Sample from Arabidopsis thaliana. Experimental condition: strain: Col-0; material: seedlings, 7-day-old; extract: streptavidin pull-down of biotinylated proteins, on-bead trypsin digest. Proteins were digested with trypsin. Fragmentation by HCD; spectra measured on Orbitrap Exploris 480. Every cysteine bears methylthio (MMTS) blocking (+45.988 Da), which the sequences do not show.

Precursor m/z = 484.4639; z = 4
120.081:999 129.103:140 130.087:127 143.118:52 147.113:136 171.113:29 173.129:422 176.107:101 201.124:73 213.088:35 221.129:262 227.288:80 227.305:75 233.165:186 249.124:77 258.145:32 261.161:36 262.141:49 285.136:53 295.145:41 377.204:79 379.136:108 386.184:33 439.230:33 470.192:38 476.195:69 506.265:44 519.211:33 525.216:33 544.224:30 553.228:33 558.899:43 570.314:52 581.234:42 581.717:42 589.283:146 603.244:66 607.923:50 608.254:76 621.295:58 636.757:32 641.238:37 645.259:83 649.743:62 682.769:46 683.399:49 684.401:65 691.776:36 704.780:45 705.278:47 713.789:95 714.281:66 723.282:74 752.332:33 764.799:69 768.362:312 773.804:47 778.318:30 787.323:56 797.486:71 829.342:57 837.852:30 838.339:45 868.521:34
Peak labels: y1 at 147.113; y3 at 377.204; y5 at 589.283; y5++ at 295.145; y11++ at 645.259; y12++ at 713.789; y12+++ at 476.195; y13++ at 787.323; y13+++ at 525.216; y14++ at 837.852; y14+++ at 558.899; y15+++ at 607.923; b2 at 261.161; y1-H2O at 129.103; y1-NH3 at 130.087; y2-H2O at 258.145; y12-H2O++ at 704.780; y12-NH3++ at 705.278; y13-H2O++ at 778.318; a2 at 233.165; internal PD at 213.088; internal FT-CO at 221.129; internal FT at 249.124; internal FH at 285.136; internal TFH at 386.184; imm. F at 120.081; y15+++ iso1 at 608.254
Proposed peptide: LFTFHADICTLPDTEK with a calcium ion in place of two protons (+37.947 Da); the site is not settled
Conf.: 0.90
From protein: Albumin (ALB, P02769)